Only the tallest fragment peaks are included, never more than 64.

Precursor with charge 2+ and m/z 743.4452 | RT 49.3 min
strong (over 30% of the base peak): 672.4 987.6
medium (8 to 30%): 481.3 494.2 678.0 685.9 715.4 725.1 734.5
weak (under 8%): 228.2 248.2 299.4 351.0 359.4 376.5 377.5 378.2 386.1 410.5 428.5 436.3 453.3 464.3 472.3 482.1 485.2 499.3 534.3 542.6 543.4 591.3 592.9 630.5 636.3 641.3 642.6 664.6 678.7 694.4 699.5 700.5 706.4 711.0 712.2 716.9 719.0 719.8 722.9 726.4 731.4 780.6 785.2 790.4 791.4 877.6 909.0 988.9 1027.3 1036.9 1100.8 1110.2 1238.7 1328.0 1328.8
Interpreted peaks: 534.3 [y3]; 591.3 [y4]; 987.6 [y8]; 494.2 [y8^2]; 1100.8 [y9]; 228.2 [b2]; 386.1 [b4]; 499.3 [b5]; 481.3 [b5-18]; 790.4 [b8-18]; 877.6 [b9-18]; 734.5 [p-18^2]
Peptide candidates: {"QVASIPVLSGGTK[+229.1629]": "99%"}
Modified residues: a TMT 6/10/11-plex tag on K13
Elemental formula: C63[13C]4H117N16[15N]O20
Calculated monoisotopic mass: 1484.8765 Da
Precursor error: -0.5 ppm
Bonds covered: 5 of 12
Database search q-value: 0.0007
Protein: Intermembrane lipid transfer protein VPS13C (Vps13c, Q8BX70)
Organism: Mus musculus
Order not shown by the fragments: Q1-V2, A3-S4, P6-S9, G11-K13

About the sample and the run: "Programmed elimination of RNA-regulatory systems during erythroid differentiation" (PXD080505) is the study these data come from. The study covers Homo sapiens and Mus musculus. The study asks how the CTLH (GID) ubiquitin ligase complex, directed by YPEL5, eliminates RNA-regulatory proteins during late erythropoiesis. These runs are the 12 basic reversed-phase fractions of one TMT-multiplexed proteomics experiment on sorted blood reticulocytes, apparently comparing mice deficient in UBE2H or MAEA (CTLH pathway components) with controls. Recorded for this sample: material: sorted blood reticulocytes; method: TMT multiplexed, SPS-MS3 with FAIMS; fraction: BPRP fraction 06. The digestion used trypsin. The method of fragmentation was CID. Fragment tolerance: 0.5 m/z.